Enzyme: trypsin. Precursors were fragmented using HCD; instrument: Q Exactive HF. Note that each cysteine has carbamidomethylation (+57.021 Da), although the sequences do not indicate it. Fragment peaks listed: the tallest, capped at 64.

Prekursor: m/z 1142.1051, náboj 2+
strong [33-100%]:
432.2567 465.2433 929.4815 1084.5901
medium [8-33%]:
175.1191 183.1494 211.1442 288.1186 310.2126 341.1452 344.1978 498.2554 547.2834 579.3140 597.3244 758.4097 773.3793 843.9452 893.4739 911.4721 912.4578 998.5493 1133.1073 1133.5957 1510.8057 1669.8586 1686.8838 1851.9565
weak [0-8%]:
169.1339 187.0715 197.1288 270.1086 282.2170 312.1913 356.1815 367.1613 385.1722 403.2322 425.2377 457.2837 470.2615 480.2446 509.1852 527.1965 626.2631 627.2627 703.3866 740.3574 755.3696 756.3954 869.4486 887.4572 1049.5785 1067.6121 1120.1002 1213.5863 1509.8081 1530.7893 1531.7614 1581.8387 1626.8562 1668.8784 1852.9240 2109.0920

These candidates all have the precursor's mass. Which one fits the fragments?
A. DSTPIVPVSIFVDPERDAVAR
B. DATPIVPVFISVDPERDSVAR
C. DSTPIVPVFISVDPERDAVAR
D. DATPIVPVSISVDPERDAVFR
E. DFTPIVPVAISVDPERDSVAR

B, sequence DATPIVPVFISVDPERDSVAR. b and y ions matched: 3 for A, 17 for B, 3 for C, 12 for D and 8 for E.

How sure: very strong
Peak assignments:
y1 175.1191
y4 432.2567
y5 547.2834
y6 703.3866
y8 929.4815
y15 1686.8838
y15²⁺ 843.9452
y16²⁺ 893.4739
y18²⁺ 998.5493
y20²⁺ 1084.5901
b2 187.0715
b3 288.1186
b4 385.1722
b5 498.2554
b6 597.3244
b17 1851.9565
b20 2109.0920
y8-H2O 911.4721
y8-NH3 912.4578
y11-NH3 1213.5863
y15-H2O 1668.8784
y15-NH3 1669.8586
b3-H2O 270.1086
b4-H2O 367.1613
b5-H2O 480.2446
b6-H2O 579.3140
a5 470.2615
p-H2O²⁺ 1133.1073
p-NH3²⁺ 1133.5957
int VP-CO 169.1339
int PI-CO 183.1494
int VP 197.1288
int PI 211.1442
int PIV 310.2126
int TPI 312.1913
int PVF 344.1978
int PVFI 457.2837